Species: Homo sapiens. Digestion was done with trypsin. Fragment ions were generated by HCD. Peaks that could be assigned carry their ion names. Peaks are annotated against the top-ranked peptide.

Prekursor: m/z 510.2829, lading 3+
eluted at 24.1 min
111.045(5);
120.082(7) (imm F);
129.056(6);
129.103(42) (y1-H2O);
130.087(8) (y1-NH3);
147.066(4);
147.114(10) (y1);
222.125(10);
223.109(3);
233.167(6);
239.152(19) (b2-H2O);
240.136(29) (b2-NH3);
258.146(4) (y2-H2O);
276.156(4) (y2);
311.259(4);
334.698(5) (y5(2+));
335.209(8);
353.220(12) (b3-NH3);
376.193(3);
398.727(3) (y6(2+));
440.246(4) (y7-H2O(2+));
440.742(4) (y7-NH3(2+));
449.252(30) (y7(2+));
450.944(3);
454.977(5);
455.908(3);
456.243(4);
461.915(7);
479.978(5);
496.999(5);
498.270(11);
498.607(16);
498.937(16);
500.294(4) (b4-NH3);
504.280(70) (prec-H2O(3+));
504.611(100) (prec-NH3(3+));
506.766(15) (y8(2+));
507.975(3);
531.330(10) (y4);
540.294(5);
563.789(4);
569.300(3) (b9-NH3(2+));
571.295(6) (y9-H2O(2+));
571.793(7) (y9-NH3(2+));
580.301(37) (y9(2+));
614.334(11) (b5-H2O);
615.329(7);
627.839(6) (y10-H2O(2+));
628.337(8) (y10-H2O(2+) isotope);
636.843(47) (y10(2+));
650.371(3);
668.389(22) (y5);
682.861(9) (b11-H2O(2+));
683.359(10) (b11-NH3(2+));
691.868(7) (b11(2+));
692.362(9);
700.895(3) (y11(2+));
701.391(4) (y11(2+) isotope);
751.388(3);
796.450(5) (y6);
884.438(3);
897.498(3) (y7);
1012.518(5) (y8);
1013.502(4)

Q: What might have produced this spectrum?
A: QKLFDTQHRVEK
Confidence: very strong, 99%